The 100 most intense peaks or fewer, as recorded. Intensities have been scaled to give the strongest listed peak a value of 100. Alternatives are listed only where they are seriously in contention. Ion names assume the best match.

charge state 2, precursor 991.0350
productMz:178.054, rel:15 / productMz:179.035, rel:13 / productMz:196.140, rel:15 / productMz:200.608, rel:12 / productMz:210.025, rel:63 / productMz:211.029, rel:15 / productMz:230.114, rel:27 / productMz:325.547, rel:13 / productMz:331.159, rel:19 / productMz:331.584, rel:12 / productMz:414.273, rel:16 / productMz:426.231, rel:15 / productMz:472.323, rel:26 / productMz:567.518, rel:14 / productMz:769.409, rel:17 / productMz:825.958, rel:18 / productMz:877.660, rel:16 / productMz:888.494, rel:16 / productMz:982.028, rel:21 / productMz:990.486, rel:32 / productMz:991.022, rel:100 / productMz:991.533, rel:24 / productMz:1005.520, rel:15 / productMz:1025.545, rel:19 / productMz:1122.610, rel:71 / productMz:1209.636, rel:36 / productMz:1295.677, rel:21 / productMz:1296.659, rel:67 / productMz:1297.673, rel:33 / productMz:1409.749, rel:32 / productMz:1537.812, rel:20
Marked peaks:
mz,ion
230.11,b_2
331.16,b_3
426.23,b_4-H2O
472.32,y_4
769.41,y_14 2+
825.96,y_15 2+
888.49,y_8
982.03,p-H2O 2+
991.02,p 2+
991.53,p 2+ 13C
1025.55,y_9
1122.61,y_10
1209.64,y_11
1296.66,y_12
1297.67,y_12 13C
1409.75,y_13
1537.81,y_14
Peptide call: TQTIQLSSPHGPFDLAIR
Confidence: probable
Cleavages seen: 10 of 17
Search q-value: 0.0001
Neutral mass: 1980.055 Da
Residues the ladder does not order: T1-Q2, G11-D14, L15-R18

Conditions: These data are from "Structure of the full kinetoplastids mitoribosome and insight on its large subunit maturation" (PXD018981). The study's record names Leishmania tarentolae and Trypanosoma cruzi cruzi. The proteins underwent trypsin digestion. Spectra from Q Exactive.